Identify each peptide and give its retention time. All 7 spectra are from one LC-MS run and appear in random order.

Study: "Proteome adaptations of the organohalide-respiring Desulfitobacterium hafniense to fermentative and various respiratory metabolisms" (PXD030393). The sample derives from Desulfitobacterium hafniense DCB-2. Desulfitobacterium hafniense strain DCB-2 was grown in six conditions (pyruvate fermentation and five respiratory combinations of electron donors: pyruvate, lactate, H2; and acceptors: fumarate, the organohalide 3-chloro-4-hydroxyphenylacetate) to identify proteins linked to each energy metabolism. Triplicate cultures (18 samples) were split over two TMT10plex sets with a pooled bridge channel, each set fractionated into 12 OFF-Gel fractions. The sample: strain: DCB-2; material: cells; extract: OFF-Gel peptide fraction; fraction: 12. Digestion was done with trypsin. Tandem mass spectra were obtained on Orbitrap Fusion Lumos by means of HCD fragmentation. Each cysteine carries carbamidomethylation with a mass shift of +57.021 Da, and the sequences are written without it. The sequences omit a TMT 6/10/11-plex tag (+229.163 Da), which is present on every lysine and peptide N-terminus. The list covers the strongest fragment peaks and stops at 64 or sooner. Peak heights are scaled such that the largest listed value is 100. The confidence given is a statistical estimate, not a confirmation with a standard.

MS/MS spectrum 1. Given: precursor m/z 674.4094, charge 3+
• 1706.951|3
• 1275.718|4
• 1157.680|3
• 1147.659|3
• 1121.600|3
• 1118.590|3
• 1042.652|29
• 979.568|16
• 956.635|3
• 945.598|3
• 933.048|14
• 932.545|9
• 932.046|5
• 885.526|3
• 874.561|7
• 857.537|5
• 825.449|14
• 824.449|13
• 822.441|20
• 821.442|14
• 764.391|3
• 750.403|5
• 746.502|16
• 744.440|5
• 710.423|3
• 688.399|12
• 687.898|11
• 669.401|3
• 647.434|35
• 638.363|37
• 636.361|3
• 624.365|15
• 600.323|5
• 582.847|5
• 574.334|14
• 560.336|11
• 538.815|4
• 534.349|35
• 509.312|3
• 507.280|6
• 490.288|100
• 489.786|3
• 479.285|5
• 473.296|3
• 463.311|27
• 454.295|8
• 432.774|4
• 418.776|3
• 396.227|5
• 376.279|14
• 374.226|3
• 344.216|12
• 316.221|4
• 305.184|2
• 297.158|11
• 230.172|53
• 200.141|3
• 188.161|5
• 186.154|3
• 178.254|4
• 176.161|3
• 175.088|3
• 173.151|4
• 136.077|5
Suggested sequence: NYKDPAQVLASK - very high, 99%
Fragment matches: 490.29 is b4^2, 230.17 is tag ion, 638.36 is b7^2, 647.43 is y4, 534.35 is y3, 1042.65 is y8, 463.31 is y2, 979.57 is b4, 746.50 is y5, 376.28 is y1, 574.33 is b6^2, 344.22 is b1, 688.40 is b8^2 iso1, 297.16 is int PAQ, 687.90 is b8^2, 874.56 is y6, 507.28 is b2, 744.44 is b9^2, 479.29 is a2, 396.23 is int PAQV, 136.08 is Imm-Y, 857.54 is y6-NH3, 538.82 is b5^2, 432.77 is b3^2, 316.22 is a1, 1275.72 is b7, 636.36 is int YKD, 945.60 is y7, 1157.68 is y9, 473.30 is int KD, 1147.66 is b6, 509.31 is int PAQVL
Elution time: 82.7 minutes

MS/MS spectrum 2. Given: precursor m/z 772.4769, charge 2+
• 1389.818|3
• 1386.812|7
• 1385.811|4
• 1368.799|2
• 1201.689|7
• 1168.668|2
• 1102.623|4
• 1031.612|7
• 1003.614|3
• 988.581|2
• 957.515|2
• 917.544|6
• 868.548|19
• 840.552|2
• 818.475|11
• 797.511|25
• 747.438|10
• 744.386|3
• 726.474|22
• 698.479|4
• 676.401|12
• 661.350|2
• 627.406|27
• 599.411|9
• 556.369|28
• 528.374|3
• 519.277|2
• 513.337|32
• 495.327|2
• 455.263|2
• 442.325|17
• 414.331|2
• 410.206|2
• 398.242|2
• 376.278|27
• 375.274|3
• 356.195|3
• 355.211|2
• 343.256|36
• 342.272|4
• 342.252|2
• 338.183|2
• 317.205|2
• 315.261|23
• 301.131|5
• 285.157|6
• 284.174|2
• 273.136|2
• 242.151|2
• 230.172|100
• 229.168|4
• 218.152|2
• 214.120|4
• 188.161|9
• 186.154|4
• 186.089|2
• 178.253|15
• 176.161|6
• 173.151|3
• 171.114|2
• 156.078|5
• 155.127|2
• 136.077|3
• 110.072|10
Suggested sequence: IVNAVAAYHK - very high, 99%
Fragment matches: 230.17 is tag ion, 343.26 is b1, 513.34 is y2, 556.37 is b3, 627.41 is b4, 376.28 is y1, 797.51 is b6, 315.26 is a1, 726.47 is b5, 868.55 is b7, 442.33 is b2, 676.40 is y3, 818.48 is y5, 747.44 is y4, 110.07 is Imm-H, 599.41 is a4, 1201.69 is y9, 1031.61 is b8, 917.54 is y6, 285.16 is int VNA, 301.13 is int YH, 698.48 is a5, 1102.62 is y8, 214.12 is int VN, 1003.61 is a8, 528.37 is a3, 356.20 is int NAVA, 136.08 is Imm-Y, 414.33 is a2, 840.55 is a7, 988.58 is y7, 242.15 is int AVA, 1168.67 is b9, 495.33 is y2-H2O, 186.09 is int NA, 171.11 is int AV, 273.14 is int YH-CO
Elution time: 76.6 minutes

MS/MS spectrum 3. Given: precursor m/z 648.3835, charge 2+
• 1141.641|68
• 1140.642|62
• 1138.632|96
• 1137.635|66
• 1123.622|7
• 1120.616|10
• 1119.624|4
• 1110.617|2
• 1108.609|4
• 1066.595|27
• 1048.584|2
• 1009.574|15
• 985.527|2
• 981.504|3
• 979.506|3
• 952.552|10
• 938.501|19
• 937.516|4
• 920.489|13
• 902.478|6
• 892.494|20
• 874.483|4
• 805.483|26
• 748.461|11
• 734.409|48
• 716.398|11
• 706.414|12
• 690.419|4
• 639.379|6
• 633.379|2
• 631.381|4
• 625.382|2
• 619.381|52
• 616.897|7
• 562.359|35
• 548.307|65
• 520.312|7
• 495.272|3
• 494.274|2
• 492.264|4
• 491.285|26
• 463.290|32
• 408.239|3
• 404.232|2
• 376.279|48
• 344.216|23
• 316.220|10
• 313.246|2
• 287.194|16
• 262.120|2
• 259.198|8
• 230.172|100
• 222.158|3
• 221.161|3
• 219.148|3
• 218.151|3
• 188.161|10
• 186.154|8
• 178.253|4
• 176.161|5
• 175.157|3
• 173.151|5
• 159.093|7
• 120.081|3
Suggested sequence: GGFGVSWK - very high, 99%
Fragment matches: 230.17 is tag ion, 548.31 is b4, 734.41 is b6, 376.28 is y1, 562.36 is y2, 463.29 is a3, 491.29 is b3, 805.48 is y5, 344.22 is b2, 892.49 is a7, 287.19 is b1, 1009.57 is y7, 920.49 is b7, 706.41 is a6, 748.46 is y4, 716.40 is b6-H2O, 316.22 is a2, 952.55 is y6, 259.20 is a1, 520.31 is a4, 159.09 is Imm-W, 902.48 is b7-H2O, 639.38 is precursor-H2O^2, 631.38 is y3-H2O, 120.08 is Imm-F, 262.12 is int GFG
Elution time: 88.6 minutes

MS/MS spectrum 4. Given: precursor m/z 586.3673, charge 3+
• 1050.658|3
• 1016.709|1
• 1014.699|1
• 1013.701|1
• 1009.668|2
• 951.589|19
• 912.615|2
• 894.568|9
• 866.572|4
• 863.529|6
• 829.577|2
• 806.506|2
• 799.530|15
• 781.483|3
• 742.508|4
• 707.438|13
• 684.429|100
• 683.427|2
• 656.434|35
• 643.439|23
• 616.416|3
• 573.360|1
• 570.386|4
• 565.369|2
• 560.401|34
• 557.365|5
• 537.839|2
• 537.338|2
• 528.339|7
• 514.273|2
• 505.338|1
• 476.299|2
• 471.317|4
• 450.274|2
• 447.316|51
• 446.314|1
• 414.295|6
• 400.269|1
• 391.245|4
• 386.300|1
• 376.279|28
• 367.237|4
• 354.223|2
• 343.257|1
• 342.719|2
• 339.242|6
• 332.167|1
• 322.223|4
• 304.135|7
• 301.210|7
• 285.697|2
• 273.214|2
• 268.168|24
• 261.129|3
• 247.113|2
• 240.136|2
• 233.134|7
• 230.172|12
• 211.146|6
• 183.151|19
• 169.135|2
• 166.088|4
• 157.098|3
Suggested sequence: ALGGGVPIGVM[Oxidation]LAK - very high, 99%
Fragment matches: 684.43 is b6, 447.32 is y2, 656.43 is a6, 560.40 is y3, 376.28 is y1, 268.17 is int PIG, 643.44 is y4-CH4SO, 951.59 is b9, 183.15 is int PI-CO, 799.53 is y6-CH4SO, 707.44 is y4, 230.17 is tag ion, 894.57 is b8, 304.14 is int GVM[Oxidation], 301.21 is b1, 233.13 is int M[Oxidation]L-CO, 528.34 is b4, 863.53 is y6, 414.30 is b2, 211.15 is int PI, 471.32 is b3, 367.24 is int GVPI, 322.22 is y4-CH4SO^2, 866.57 is a8, 742.51 is y5-CH4SO, 157.10 is int GV, 261.13 is int M[Oxidation]L, 1050.66 is b10, 781.48 is b7, 514.27 is int PIGVM[Oxidation], 354.22 is y4^2, 247.11 is int VM[Oxidation], 912.62 is y7-CH4SO, 273.21 is a1, 537.84 is y8^2 iso1, 537.34 is y8^2, 1009.67 is y8-CH4SO, 806.51 is y5, 505.34 is y8-CH4SO^2, 332.17 is int M[Oxidation]LA, 386.30 is a2
Elution time: 100.4 minutes

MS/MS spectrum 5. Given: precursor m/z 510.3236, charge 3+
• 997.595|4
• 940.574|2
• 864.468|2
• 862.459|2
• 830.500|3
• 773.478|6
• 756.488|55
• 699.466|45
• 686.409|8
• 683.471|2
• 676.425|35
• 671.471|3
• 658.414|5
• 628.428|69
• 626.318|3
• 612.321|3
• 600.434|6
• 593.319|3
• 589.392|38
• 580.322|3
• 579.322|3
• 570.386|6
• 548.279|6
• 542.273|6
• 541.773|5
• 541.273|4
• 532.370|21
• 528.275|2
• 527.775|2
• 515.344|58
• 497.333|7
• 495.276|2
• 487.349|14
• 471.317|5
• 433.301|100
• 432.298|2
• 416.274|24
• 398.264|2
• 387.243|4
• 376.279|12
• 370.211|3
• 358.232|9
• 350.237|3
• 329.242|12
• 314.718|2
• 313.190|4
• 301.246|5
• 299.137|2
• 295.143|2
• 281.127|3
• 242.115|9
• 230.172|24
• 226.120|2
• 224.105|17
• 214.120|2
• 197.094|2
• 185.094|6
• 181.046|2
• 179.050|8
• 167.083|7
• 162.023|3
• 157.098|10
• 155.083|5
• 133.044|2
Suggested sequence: VSVLAGPSGVGK - very high, 99%
Fragment matches: 433.30 is y2, 628.43 is b4, 515.34 is b3, 756.49 is b6, 699.47 is b5, 589.39 is y4, 676.43 is y5, 416.27 is b2, 230.17 is tag ion, 532.37 is y3, 224.11 is int GPS-H2O, 487.35 is a3, 376.28 is y1, 329.24 is b1, 157.10 is int GV, 242.12 is int GPS, 167.08 is int PS-H2O, 497.33 is b3-H2O, 185.09 is int PS, 600.43 is a4, 773.48 is y6, 301.25 is a1, 155.08 is int GP, 658.41 is y5-H2O, 997.60 is b9, 387.24 is y6^2, 671.47 is a5, 830.50 is y7, 398.26 is b2-H2O, 226.12 is int AGP, 214.12 is int GVG, 940.57 is b8, 299.14 is int GPSG
Elution time: 85.4 minutes

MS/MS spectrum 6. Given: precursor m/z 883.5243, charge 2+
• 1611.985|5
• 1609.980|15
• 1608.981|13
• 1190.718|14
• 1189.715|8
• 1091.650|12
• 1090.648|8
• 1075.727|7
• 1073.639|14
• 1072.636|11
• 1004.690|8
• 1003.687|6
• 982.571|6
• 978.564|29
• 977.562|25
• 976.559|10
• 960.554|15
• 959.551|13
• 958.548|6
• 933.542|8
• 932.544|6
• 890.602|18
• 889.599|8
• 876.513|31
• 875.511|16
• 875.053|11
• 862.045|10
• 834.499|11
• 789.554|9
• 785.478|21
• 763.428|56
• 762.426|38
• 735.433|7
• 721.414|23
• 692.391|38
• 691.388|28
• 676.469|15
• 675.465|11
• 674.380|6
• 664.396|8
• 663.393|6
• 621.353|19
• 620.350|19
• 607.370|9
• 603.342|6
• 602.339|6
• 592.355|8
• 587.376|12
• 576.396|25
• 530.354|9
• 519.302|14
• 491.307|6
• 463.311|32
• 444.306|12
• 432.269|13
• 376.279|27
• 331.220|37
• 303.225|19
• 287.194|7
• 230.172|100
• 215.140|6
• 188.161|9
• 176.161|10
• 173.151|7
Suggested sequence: TIYNLFPTGPGK - very high, 99%
Fragment matches: 230.17 is tag ion, 331.22 is b1, 376.28 is y1, 721.41 is b4, 785.48 is y6, 303.23 is a1, 587.38 is y4, 444.31 is b2, 834.50 is b5, 607.37 is b3, 530.35 is y3, 932.54 is y7
Elution time: 104.7 minutes

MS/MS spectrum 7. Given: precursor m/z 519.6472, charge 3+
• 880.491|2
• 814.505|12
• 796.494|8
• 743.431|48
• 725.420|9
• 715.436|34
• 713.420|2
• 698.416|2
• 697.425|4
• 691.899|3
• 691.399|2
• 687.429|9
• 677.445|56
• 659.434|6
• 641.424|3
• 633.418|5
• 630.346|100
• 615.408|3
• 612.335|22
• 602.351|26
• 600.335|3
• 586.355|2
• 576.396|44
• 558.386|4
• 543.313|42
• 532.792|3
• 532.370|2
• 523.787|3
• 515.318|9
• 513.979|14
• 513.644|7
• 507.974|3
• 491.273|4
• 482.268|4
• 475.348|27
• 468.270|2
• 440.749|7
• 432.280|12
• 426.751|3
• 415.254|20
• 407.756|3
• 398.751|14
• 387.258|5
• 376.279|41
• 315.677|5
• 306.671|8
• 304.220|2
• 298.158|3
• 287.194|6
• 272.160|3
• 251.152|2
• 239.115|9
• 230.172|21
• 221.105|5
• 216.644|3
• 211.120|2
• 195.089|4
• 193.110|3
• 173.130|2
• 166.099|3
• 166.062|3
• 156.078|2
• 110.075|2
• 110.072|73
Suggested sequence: GQQSIHTTVK - very high, 99%
Fragment matches: 630.35 is b4, 110.07 is Imm-H, 677.45 is y4, 743.43 is b5, 576.40 is y3, 543.31 is b3, 376.28 is y1, 715.44 is a5, 475.35 is y2, 602.35 is a4, 612.34 is b4-H2O, 230.17 is tag ion, 415.25 is b2, 398.75 is y5-H2O^2, 814.51 is y5, 515.32 is a3, 239.12 is int HT, 725.42 is b5-H2O, 796.49 is y5-H2O, 440.75 is b6^2, 513.64 is precursor-H2O^3, 287.19 is b1, 659.43 is y4-H2O, 387.26 is a2, 221.11 is int HT-H2O, 482.27 is b7-H2O^2, 491.27 is b7^2, 558.39 is y3-H2O, 407.76 is y5^2, 532.79 is b8-H2O^2, 251.15 is int IH, 211.12 is int HT-CO, 880.49 is b6
Elution time: 53.3 minutes